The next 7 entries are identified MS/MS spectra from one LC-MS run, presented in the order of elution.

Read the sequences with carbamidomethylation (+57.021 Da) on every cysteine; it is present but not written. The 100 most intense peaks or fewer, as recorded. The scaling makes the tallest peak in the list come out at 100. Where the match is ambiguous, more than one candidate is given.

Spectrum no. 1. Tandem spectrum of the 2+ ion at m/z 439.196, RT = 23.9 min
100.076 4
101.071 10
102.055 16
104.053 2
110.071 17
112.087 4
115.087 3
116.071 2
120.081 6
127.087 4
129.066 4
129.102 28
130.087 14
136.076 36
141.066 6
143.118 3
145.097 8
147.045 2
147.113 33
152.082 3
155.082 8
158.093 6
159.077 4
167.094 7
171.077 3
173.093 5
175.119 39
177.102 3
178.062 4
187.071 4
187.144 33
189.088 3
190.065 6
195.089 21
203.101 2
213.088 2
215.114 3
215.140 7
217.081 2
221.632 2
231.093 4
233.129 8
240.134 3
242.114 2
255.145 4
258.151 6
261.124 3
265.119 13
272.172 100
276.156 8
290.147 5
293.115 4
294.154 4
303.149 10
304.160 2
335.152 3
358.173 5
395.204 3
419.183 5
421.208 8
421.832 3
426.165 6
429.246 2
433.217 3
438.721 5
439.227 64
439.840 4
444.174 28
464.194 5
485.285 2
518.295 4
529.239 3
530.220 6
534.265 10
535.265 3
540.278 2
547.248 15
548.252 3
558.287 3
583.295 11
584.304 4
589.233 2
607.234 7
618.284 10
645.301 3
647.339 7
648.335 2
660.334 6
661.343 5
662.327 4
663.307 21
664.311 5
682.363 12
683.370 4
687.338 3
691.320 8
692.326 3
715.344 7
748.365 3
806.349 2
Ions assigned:
m/z 175.119: y1
m/z 335.152: y2
m/z 464.194: y3
m/z 691.320: y6
m/z 806.349: y7
m/z 187.071: b2
m/z 158.093: y1-NH3
m/z 159.077: a2
m/z 102.055: E immonium
m/z 112.087: R-NH3 immonium
m/z 692.326: y6 isotope
Proposed peptide: ADGGLECR
Confidence in the match: 90%
Close rivals: -
Intensity explained: 11%
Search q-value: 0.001

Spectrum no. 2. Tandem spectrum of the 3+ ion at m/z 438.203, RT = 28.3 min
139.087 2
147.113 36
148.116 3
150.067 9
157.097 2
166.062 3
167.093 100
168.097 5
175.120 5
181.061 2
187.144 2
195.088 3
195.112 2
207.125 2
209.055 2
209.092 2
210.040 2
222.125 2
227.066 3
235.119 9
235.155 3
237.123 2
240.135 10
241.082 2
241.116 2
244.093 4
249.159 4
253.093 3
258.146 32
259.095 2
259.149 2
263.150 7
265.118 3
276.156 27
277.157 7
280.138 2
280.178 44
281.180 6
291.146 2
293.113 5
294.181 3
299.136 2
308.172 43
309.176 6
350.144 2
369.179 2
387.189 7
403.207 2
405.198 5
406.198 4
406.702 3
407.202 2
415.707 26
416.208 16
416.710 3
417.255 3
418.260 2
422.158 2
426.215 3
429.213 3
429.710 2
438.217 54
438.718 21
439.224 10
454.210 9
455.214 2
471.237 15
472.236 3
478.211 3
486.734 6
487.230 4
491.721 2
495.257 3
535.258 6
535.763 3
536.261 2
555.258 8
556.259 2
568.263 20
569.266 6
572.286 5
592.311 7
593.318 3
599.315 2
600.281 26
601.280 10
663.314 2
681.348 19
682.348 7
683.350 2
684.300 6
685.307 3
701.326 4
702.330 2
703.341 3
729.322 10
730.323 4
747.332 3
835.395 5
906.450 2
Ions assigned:
m/z 147.113: y1
m/z 294.181: y2
m/z 495.257: y4
m/z 592.311: y5
m/z 835.395: y7
m/z 486.734: y8++
m/z 535.258: y9++
m/z 244.093: b2
m/z 478.211: b4
m/z 703.341: y6-NH3
m/z 227.066: b2-NH3
m/z 148.116: y1 isotope
m/z 535.763: y9++ isotope
m/z 536.261: y9++ 2nd isotope
m/z 593.318: y5 isotope
Proposed peptide: DQPHDQPSNFK
Confidence in the match: 90%
Close rivals: -
Intensity explained: 11%
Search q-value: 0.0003

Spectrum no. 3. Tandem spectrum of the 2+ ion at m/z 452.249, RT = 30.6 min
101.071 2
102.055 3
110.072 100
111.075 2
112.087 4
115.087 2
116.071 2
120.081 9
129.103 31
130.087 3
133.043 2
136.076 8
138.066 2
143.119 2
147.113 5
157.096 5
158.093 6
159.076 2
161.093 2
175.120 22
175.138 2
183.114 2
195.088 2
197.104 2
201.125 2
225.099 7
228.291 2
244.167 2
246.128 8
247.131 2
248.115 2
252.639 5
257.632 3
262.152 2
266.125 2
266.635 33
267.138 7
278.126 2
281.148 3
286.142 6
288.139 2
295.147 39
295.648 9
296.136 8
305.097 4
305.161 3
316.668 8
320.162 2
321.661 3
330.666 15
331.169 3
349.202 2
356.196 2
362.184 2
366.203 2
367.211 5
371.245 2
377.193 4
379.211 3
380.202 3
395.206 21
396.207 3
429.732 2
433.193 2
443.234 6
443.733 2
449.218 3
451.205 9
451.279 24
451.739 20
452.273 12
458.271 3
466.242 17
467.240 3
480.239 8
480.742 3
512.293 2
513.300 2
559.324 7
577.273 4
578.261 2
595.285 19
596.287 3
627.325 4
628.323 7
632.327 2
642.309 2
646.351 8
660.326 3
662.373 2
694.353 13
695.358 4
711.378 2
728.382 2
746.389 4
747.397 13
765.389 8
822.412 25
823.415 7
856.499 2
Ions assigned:
m/z 175.120: y1
m/z 371.245: y3
m/z 458.271: y4
m/z 559.324: y5
m/z 646.351: y6
m/z 747.397: y7
m/z 157.096: b2
m/z 158.093: y1-NH3
m/z 711.378: b8-H2O
m/z 129.103: a2
m/z 443.234: parent-H2O++
m/z 112.087: R-NH3 immonium
m/z 443.733: parent-H2O++ isotope
Proposed peptide: GVTSTSPVR
Confidence in the match: 99%
Close rivals: -
Intensity explained: 16%
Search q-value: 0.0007
Source protein: Carboxylesterase ae27 (101742710, H9IX58)
Likely also present: HSAVHGAVESGFR (3+, m/z 451.89): b2 225.099, b3 296.136, y3 379.211, b4 395.206, y4 466.242, y5 595.285, y6 694.353, y7 765.389, y8 822.412

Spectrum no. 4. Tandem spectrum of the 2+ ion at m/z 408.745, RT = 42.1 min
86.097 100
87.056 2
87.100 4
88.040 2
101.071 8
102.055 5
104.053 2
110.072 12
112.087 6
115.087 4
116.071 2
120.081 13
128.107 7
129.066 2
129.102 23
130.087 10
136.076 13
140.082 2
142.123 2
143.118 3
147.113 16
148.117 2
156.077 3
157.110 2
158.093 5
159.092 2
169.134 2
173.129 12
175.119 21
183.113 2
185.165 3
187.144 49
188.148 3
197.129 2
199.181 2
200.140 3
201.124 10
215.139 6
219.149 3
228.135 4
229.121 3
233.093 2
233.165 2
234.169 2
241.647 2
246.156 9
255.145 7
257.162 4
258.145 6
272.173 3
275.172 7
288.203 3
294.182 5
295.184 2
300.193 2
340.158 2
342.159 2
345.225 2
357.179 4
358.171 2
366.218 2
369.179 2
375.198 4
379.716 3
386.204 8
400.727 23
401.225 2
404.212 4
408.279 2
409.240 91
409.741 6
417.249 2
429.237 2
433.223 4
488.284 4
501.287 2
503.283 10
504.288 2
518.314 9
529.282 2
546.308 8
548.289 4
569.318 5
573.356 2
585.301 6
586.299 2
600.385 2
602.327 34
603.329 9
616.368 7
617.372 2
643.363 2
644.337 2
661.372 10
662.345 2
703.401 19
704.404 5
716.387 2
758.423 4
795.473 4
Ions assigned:
m/z 147.113: y1
m/z 275.172: y2
m/z 404.212: y3
m/z 503.283: y4
m/z 616.368: y5
m/z 703.401: y6
m/z 201.124: b2
m/z 129.102: y1-H2O
m/z 130.087: y1-NH3
m/z 257.162: y2-H2O
m/z 258.145: y2-NH3
m/z 386.204: y3-H2O
m/z 183.113: b2-H2O
m/z 173.129: a2
m/z 300.193: internal-SLV
m/z 357.179: internal-VEQ
m/z 429.237: internal-SLVE
m/z 86.097: L/I immonium
m/z 101.071: Q immonium
m/z 102.055: E immonium
m/z 87.100: L/I immonium isotope
m/z 148.117: y1 isotope
m/z 504.288: y4 isotope
m/z 617.372: y5 isotope
m/z 704.404: y6 isotope
Proposed peptide: ISLVEQK
Confidence in the match: 99%
Close rivals: -
Intensity explained: 36%
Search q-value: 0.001

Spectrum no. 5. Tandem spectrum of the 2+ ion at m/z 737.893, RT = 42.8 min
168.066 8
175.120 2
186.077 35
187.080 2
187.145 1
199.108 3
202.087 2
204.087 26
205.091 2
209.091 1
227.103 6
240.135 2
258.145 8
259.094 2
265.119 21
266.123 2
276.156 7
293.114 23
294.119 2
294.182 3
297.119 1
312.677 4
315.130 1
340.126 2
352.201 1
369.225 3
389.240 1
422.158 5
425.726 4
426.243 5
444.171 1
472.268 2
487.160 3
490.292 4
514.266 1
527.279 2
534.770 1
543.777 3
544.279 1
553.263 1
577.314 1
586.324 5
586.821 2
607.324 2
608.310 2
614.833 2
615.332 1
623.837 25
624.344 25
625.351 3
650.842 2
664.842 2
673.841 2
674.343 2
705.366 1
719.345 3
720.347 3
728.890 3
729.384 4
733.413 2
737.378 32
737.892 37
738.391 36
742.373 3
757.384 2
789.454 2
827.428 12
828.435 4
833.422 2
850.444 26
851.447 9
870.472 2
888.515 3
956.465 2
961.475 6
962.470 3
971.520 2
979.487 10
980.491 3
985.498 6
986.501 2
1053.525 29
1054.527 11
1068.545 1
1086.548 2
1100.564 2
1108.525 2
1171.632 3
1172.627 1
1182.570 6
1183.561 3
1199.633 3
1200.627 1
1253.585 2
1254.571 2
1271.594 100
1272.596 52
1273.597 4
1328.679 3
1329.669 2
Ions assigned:
m/z 276.156: y2
m/z 389.240: y3
m/z 490.292: y4
m/z 733.413: y6
m/z 623.837: y10++
m/z 742.373: b6
m/z 870.472: b7
m/z 985.498: b8
m/z 1086.548: b9
m/z 543.777: b9++
m/z 1199.633: b10
m/z 1328.679: b11
m/z 664.842: b11++
m/z 258.145: y2-H2O
m/z 614.833: y10-H2O++
m/z 1068.545: b9-H2O
m/z 534.770: b9-H2O++
m/z 1171.632: a10
m/z 728.890: parent-H2O++
m/z 729.384: parent-NH3++
m/z 737.892: parent++
m/z 544.279: b9++ isotope
m/z 615.332: y10-H2O++ isotope
m/z 624.344: y10++ isotope
m/z 738.391: parent++ isotope
m/z 986.501: b8 isotope
m/z 1172.627: a10 isotope
m/z 1200.627: b10 isotope
Proposed peptide: LDLREDKDTIEK
Confidence in the match: 99%
Close rivals: -
Intensity explained: 26%
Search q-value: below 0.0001
Source protein: Ras-related protein Rac1 (A0A8R1WRD4)

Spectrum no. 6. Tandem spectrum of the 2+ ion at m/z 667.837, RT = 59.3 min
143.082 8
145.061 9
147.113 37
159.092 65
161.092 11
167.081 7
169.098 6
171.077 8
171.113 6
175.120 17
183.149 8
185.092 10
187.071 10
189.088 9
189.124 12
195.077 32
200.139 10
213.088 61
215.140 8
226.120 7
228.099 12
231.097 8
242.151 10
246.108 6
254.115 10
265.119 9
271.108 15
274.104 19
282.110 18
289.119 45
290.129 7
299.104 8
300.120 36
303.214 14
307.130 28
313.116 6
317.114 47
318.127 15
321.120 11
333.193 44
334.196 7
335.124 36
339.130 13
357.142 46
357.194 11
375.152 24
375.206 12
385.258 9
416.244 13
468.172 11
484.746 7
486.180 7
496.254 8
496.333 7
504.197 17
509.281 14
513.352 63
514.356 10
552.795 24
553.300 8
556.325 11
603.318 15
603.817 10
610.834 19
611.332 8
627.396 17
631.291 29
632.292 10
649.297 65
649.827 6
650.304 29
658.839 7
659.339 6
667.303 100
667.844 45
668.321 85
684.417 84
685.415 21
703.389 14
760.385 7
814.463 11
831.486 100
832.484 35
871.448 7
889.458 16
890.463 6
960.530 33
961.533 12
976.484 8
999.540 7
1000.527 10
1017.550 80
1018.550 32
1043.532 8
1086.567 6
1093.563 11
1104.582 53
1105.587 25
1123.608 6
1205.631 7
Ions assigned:
m/z 147.113: y1
m/z 303.214: y2
m/z 513.352: y4
m/z 627.396: y5
m/z 684.417: y6
m/z 831.486: y7
m/z 416.244: y7++
m/z 960.530: y8
m/z 1017.550: y9
m/z 509.281: y9++
m/z 1104.582: y10
m/z 552.795: y10++
m/z 1205.631: y11
m/z 603.318: y11++
m/z 231.097: b2
m/z 318.127: b3
m/z 375.152: b4
m/z 504.197: b5
m/z 814.463: y7-NH3
m/z 999.540: y9-H2O
m/z 1000.527: y9-NH3
m/z 1086.567: y10-H2O
m/z 213.088: b2-H2O
m/z 300.120: b3-H2O
m/z 357.142: b4-H2O
m/z 486.180: b5-H2O
m/z 658.839: parent-H2O++
m/z 667.844: parent++
m/z 145.061: internal-SG
m/z 161.092: internal-TS-CO
m/z 171.077: internal-TS-H2O
m/z 187.071: internal-GE
m/z 189.088: internal-TS
m/z 228.099: internal-TSG-H2O
m/z 246.108: internal-TSG
m/z 274.104: internal-SGE
m/z 514.356: y4 isotope
m/z 553.300: y10++ isotope
m/z 603.817: y11++ isotope
m/z 659.339: parent-H2O++ isotope
m/z 685.415: y6 isotope
m/z 832.484: y7 isotope
m/z 961.533: y8 isotope
m/z 1018.550: y9 isotope
m/z 1105.587: y10 isotope
Proposed peptide: (ac)-STSGEFGNPLRK
Confidence in the match: 99%
Close rivals: -
Intensity explained: 52%
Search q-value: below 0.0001
Source protein: Ras small monomeric GTPase Rab6 (692966, Q2F5M6)

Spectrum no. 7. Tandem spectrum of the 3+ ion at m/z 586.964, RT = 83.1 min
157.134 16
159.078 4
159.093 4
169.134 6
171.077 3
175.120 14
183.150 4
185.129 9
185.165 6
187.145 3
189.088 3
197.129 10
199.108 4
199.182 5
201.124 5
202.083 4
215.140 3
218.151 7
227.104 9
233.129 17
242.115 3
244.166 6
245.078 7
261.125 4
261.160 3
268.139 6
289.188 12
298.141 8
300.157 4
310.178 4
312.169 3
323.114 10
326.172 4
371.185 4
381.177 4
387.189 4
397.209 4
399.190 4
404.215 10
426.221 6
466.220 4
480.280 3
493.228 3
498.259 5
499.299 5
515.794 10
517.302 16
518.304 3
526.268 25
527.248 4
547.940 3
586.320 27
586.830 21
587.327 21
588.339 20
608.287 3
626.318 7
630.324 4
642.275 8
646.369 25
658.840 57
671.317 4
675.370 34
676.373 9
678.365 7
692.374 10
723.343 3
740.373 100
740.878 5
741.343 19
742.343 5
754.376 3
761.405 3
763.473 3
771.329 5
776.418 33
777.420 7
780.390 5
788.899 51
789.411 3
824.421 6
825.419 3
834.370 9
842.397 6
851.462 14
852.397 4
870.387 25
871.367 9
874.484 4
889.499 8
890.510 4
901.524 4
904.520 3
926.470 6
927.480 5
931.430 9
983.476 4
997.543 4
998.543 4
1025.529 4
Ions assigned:
m/z 218.151: y2
m/z 289.188: y3
m/z 404.215: y4
m/z 517.302: y5
m/z 675.370: y7
m/z 776.418: y8
m/z 889.499: y9
m/z 197.129: b2
m/z 326.172: b3
m/z 397.209: b4
m/z 498.259: b5
m/z 626.318: b6
m/z 741.343: b7
m/z 870.387: b8
m/z 983.476: b9
m/z 201.124: y2-NH3
m/z 387.189: y4-NH3
m/z 169.134: a2
m/z 842.397: a8
m/z 298.141: internal-PEA
m/z 300.157: internal-ALD
m/z 399.190: internal-PEAT
m/z 527.248: internal-PEATQ
m/z 642.275: internal-PEATQD
m/z 518.304: y5 isotope
m/z 676.373: y7 isotope
m/z 742.343: b7 isotope
m/z 777.420: y8 isotope
m/z 890.510: y9 isotope
Proposed peptide: VPEATQDELTSALDAAK
Confidence in the match: 99%
Close rivals: -
Intensity explained: 28%
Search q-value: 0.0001
Source protein: Probable methylmalonate-semialdehyde/malonate-semialdehyde dehydrogenase [acylating], mitochondrial (A0A8R1WNM9)

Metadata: The sample is from Bombyx mori. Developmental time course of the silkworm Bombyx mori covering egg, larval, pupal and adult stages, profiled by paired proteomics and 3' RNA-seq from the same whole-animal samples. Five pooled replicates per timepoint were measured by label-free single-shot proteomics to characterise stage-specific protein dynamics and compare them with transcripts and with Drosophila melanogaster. Recorded for this sample: material: whole animal; time: pupa, day 3 post-pupation; stage: pupa. The digest was prepared with trypsin. Acquisition details: instrument Orbitrap Exploris 480, fragmentation HCD.